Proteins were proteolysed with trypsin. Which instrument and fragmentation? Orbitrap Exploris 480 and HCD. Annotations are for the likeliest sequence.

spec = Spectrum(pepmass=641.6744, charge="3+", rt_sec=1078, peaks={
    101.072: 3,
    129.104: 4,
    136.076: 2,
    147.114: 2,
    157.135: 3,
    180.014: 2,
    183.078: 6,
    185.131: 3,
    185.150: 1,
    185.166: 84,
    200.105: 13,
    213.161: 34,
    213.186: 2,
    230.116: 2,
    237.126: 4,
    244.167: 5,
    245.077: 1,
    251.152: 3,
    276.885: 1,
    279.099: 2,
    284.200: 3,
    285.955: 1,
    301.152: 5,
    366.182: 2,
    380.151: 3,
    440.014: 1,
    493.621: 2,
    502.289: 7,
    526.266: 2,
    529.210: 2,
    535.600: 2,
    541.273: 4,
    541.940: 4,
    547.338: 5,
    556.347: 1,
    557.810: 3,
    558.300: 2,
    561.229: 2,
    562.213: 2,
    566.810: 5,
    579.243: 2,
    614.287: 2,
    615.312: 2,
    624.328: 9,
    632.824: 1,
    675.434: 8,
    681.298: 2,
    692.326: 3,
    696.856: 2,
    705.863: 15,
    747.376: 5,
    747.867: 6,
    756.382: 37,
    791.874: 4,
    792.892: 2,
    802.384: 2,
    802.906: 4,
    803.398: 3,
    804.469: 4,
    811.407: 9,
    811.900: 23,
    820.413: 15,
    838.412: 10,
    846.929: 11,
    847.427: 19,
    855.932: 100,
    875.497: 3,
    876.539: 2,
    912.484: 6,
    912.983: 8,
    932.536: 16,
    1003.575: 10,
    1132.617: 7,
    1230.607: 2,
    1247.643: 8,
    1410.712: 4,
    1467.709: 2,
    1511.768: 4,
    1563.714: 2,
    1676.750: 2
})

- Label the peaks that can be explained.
  * 101.072 = Q immonium
* 129.104 = y1-18
* 136.076 = Y immonium
* 147.114 = y1
* 157.135 = int(IA-28)
* 185.131 = int(IA)
* 185.166 = a2
* 200.105 = int(AQ)
* 213.161 = b2
* 230.116 = int(QT)
* 244.167 = y2
* 245.077 = int(DE)
* 279.099 = int(YD)
* 284.200 = b3
* 301.152 = int(AQT)
* 502.289 = y9(2+)
* 547.338 = y4
* 557.810 = y10-18(2+)
* 558.300 = y10-17(2+)
* 566.810 = y10(2+)
* 624.328 = y11(2+)
* 675.434 = y5
* 696.856 = y12-18(2+)
* 705.863 = y12(2+)
* 747.376 = y13-18(2+)
* 747.867 = y13-17(2+)
* 756.382 = y13(2+)
* 804.469 = y6
* 811.407 = y14-18(2+)
* 811.900 = y14-17(2+)
* 820.413 = y14(2+)
* 846.929 = y15-18(2+)
* 847.427 = y15-18(2+) M+1
* 855.932 = y15(2+)
* 932.536 = y8
* 1003.575 = y9
* 1132.617 = y10
* 1230.607 = y11-17
* 1247.643 = y11
* 1410.712 = y12
* 1511.768 = y13

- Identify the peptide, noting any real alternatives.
  - VIAQTYDEAGAEKRFPK	secure, 99%

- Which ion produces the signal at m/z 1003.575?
  For m/z 1003.575, the assignment is y9: the last 9 residues (AGAEKRFPK), charge 1+.

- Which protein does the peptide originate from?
  Uncharacterized protein (C3Y92_14695, A0A4P6HMW8, Solidesulfovibrio carbinolicus), residues 9 to 25.

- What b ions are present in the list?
  b2 and b3.